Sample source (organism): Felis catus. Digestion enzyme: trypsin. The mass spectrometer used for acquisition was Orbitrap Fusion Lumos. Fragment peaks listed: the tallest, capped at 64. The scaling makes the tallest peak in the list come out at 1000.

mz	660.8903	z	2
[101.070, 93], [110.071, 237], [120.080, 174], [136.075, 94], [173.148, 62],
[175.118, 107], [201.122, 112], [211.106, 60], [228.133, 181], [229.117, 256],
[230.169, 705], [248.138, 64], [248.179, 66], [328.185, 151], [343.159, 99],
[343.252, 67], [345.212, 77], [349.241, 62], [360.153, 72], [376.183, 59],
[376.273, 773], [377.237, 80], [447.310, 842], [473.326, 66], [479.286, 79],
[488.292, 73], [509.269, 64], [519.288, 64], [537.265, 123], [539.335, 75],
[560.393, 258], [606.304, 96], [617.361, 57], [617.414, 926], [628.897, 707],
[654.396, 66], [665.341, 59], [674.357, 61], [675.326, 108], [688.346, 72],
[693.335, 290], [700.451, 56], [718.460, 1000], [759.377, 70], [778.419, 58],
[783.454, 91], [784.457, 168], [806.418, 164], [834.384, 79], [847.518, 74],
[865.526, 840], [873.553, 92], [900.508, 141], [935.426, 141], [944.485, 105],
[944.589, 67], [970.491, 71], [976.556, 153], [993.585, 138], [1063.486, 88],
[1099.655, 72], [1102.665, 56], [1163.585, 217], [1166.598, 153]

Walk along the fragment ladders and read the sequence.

Precursor (2+) at m/z 660.8903: neutral mass 1319.766 Da.

y series read C-terminus first; origin at water plus a proton (19.018):
y1 376.273: +357.255 = K(+229.16)
y2 447.310: +71.037 = A
y3 560.393: +113.083 = L/I
y4 617.414: +57.021 = G
y5 718.460: +101.046 = T
y6 865.526: +147.066 = F
y7 993.585: +128.059 = Q
What remains between the final y ion and the whole peptide (MH+)? 327.19 = residues not identified by this step

Here is the b series, read from the N-terminus and starting from a proton (1.007):
b2 229.117: +228.110 = perhaps D + L/I, or E + V, or M + P (order unknown)
b3 328.185: +99.068 = V

From these steps alone: [228.110]VQFTGLAK(tmt). L is written for L/I.

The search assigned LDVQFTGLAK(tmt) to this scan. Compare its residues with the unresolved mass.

Gap 228.110 -> LD (228.111)
Whole peptide: calculated 1319.765 Da, measured 1319.766.

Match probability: 99%
Peak annotations:
imm. Q: 101.07
imm. F: 120.08
a2: 201.12
b2-H2O: 211.11
int VQ: 228.13
b2: 229.12
tag ion: 230.17
b3: 328.19
int DVQ: 343.16
y1: 376.27
y2: 447.31
y7-H2O^2+: 488.29
y3: 560.39
y4: 617.41
y5-H2O: 700.45
y5: 718.46
y6-H2O: 847.52
y6: 865.53
y7-NH3: 976.56
y7: 993.59